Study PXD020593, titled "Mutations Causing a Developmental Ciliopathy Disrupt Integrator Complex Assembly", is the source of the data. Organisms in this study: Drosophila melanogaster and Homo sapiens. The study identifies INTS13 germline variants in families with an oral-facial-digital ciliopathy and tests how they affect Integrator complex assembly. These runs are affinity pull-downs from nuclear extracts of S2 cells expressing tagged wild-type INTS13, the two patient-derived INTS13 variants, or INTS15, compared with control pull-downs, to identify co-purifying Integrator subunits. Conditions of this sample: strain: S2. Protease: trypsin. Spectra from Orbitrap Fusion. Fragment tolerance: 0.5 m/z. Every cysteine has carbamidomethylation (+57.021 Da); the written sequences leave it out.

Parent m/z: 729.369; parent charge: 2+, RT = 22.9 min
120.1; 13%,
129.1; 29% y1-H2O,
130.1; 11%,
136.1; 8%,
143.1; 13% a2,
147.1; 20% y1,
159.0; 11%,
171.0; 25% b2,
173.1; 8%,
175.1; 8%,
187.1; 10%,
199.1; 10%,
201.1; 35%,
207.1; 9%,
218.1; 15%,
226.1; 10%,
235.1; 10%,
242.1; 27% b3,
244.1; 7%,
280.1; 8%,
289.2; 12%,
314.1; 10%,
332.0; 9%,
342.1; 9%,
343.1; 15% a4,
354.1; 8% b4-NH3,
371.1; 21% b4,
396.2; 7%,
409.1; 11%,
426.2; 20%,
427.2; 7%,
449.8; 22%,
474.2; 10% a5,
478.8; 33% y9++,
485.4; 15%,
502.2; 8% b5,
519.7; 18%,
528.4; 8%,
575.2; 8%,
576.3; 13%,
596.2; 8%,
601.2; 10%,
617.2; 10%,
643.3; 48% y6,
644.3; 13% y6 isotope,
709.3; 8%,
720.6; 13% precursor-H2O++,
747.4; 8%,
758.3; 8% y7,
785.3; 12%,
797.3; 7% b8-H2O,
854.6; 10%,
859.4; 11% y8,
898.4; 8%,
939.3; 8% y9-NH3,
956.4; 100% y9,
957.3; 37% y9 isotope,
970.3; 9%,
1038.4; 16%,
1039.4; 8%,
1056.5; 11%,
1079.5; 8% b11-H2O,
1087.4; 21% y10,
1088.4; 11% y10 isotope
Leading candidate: GLAEMPTDPANLTK (confidence 99%)
Calculated mass: 1456.7232 Da; Explained intensity: 52%; Backbone bonds with an ion: 8 of 13; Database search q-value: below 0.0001; Protein match: BTB-protein-VII, isoform F (BtbVII, Q9VZU5); Protein's organism: Drosophila melanogaster